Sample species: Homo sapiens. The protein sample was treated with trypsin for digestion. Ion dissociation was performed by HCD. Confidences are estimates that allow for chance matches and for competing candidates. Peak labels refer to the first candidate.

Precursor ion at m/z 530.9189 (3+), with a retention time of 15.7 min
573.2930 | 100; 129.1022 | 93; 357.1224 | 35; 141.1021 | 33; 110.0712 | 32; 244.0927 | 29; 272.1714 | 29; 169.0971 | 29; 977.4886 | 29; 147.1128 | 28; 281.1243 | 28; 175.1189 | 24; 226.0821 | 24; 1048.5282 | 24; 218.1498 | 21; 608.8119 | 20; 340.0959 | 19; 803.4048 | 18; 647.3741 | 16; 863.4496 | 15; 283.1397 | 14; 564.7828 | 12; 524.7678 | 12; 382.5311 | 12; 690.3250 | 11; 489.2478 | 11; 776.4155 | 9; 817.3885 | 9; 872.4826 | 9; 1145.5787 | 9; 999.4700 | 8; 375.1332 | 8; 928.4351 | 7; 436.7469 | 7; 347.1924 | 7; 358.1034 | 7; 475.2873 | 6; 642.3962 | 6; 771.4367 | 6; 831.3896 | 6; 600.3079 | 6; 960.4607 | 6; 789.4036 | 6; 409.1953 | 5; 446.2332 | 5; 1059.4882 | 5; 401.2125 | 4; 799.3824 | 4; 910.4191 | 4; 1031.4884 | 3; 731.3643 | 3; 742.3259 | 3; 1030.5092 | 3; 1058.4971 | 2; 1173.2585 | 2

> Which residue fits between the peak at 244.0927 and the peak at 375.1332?
Difference 131.0405, in line with methionine (M) (residue mass 131.0405).

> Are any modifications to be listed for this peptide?
No, nothing to report.

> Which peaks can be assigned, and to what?
147.1128 [y1]; 218.1498 [y2]; 347.1924 [y3]; 475.2873 [y4]; 647.3741 [y6]; 776.4155 [y7]; 863.4496 [y8]; 977.4886 [y9]; 489.2478 [y9^2]; 1048.5282 [y10]; 524.7678 [y10^2]; 1145.5787 [y11]; 573.2930 [y11^2]; 608.8119 [y12^2]; 244.0927 [b2]; 375.1332 [b3]; 129.1022 [y1-18]; 960.4607 [y9-17]; 1030.5092 [y10-18]; 564.7828 [y11-17^2]; 226.0821 [b2-18]; 357.1224 [b3-18]; 358.1034 [b3-17]; 141.1021 [internal-AP-28]; 169.0971 [internal-AP]; 283.1397 [internal-PAN]

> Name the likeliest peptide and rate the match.
ENMAPANSEATKEAK
Estimated probability: 0.99

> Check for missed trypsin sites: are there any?
It contains 1, located after K12.